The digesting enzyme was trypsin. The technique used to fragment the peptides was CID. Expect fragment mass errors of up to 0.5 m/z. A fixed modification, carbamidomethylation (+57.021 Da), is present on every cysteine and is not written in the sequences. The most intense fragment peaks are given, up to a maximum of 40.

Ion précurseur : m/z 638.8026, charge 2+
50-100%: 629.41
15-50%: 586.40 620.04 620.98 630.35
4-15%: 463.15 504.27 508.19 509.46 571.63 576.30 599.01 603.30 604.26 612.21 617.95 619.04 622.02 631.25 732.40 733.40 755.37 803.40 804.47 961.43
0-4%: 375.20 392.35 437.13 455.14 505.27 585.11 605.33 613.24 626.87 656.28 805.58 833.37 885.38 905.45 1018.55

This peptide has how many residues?
Number of residues: 10.

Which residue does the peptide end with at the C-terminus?
Lysine, K.

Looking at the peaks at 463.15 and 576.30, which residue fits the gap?
The distance between the peaks is 113.15, which fits the residue mass of leucine or isoleucine (L/I), 113.08.

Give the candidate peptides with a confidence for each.
WEQEQIANMK, confident

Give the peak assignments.
629.41 precursor-18^2 | 961.43 y8 | 463.15 y4 | 576.30 y5 | 392.35 y3 | 375.20 y3-17 | 833.37 y7 | 885.38 b7

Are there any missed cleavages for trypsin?
Zero.

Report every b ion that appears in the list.
b7.

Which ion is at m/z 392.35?
The ion at m/z 392.35 is y3, corresponding to the last 3 residues (NMK), charge 1+.

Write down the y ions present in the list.
y3, y4, y5, y7 and y8.